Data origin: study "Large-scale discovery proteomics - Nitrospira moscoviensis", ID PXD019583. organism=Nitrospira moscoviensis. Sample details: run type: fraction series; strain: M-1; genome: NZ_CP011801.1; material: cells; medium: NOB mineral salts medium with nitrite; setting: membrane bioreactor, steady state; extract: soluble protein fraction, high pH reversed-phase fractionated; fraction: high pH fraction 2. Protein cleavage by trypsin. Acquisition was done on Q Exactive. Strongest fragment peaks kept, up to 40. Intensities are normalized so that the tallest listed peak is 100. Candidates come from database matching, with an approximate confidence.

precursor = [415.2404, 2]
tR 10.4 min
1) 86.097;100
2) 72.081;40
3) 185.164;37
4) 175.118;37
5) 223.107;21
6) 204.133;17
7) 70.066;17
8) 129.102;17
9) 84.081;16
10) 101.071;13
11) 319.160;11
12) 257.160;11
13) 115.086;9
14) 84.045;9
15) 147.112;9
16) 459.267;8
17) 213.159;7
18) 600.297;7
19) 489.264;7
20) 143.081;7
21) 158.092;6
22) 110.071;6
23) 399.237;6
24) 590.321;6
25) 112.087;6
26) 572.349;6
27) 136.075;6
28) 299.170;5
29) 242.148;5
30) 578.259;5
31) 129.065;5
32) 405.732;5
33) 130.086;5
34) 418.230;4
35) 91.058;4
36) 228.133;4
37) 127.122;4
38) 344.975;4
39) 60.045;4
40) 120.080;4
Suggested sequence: IVQAVDGK [firm, 99%]
PTMs: none; Precursor error: -5.1 ppm; Matched intensity: 62%; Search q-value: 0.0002; From protein: DNA topoisomerase 1 (topA, A0A0K2G8P4); Residues: 234-241; Precursor neutral mass: 828.466 Da; Stretches of unproven order: I1-V2
Fragment assignments: immonium V = 72.081; immonium Q-NH3 = 84.045; immonium K-NH3 = 84.081; immonium L/I = 86.097; immonium Q = 101.071; y1-H2O = 129.102; y1-NH3 = 130.086; y1 = 147.112; a2 = 185.164; y2 = 204.133; b2 = 213.159; int. VQ = 228.133; int. VQA = 299.170; y3 = 319.160; y4 = 418.230; y5 = 489.264; y6-NH3 = 600.297